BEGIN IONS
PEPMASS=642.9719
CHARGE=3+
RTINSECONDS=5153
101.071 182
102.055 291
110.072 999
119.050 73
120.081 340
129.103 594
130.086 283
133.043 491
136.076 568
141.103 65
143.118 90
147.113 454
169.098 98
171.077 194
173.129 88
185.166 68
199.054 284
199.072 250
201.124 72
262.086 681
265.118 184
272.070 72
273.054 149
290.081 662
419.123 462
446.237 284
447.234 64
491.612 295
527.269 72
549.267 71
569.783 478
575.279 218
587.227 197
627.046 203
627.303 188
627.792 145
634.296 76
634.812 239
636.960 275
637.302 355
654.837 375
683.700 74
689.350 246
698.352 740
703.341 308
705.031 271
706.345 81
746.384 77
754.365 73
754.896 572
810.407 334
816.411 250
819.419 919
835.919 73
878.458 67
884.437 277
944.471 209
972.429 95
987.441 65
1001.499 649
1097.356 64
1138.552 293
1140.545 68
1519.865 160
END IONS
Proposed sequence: C[Carbamidomethyl]EELSGLHGQLQEARAE (99%)
Molecular formula: C78H127N25O30S; Precursor error: +1.9 ppm; Bonds covered: 11 of 16; Organism: Homo sapiens; Precursor neutral mass: 1925.894 Da
Peak identities: 446.24: y4, 575.28: y5 +E, 703.34: y6 +Q, 816.41: y7 +L, 944.47: y8 +Q, 1001.50: y9 +G, 1138.55: y10 +H, 569.78: y10^2, 654.84: y12^2 +GL, 698.35: y13^2 +S, 754.90: y14^2 +L, 819.42: y15^2 +E, 290.08: b2 +C[Carbamidomethyl]E, 419.12: b3 +E, 689.35: y13-18^2, 746.38: y14-17^2, 810.41: y15-18^2, 272.07: b2-18, 133.04: a1, 262.09: a2, 636.96: precursor-18^3, 637.30: precursor-17^3, 173.13: int. LS-28, 201.12: int. LS, 101.07: imm. Q, 102.06: imm. E, 110.07: imm. H

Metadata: Origin (species): Homo sapiens. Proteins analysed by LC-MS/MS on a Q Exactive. These are HCD spectra.